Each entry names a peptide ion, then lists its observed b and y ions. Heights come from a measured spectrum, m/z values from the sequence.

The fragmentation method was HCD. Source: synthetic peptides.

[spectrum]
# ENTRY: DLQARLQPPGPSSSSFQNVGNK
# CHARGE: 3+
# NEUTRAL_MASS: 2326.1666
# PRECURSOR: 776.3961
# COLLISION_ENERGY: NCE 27
# ProductMz	Relative intensity	annotation
147.113	2	y1
229.118	2	b2
261.156	2	y2
318.177	8	y3
357.177	1	b3
413.233	4	b7²⁺
417.246	3	y4
461.759	5	b8²⁺
510.285	2	b9²⁺
531.289	4	y5
538.796	2	b10²⁺
584.315	3	b5
626.302	7	y12²⁺
654.813	1	y13²⁺
659.347	3	y6
674.354	1	b13²⁺
697.399	5	b6
703.339	5	y14²⁺
751.865	100	y15²⁺
806.416	4	y7
825.458	91	b7
893.448	6	y8
922.510	1	b8
950.487	2	y18²⁺
980.480	6	y9
986.006	4	y19²⁺
1005.506	1	b19²⁺
1050.035	2	y20²⁺
1067.512	5	y10
1076.585	10	b10
1154.544	3	y11
1251.596	5	y12
1260.670	1	b12
1308.618	6	y13
1405.671	7	y14
1502.723	2	y15

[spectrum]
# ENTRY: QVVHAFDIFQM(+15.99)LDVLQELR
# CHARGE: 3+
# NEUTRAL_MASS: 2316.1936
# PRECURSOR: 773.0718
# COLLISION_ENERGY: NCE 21
# ProductMz	Relative intensity	annotation
175.119	14	y1
417.246	29	y3
545.304	55	y4
566.805	25	y9²⁺
593.306	36	b10²⁺
630.834	40	y10²⁺
658.388	46	y5
666.824	92	b11²⁺
723.366	25	b12²⁺
780.879	65	b13²⁺
830.414	48	b14²⁺
872.484	100	y7
886.956	23	b15²⁺
910.478	30	b8
985.568	46	y8
1057.547	23	b9
1132.603	28	y9

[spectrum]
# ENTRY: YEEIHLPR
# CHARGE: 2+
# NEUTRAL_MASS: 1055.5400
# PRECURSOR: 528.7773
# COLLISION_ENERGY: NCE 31
# ProductMz	Relative intensity	annotation
175.119	8	y1
261.661	25	y4²⁺
272.172	52	y2
293.113	60	b2
318.203	14	y5²⁺
382.724	23	y6²⁺
385.256	44	y3
422.156	49	b3
447.246	26	y7²⁺
522.315	100	y4
535.240	5	b4
635.399	37	y5
672.299	13	b5
764.441	67	y6
785.383	8	b6
882.436	1	b7
893.484	21	y7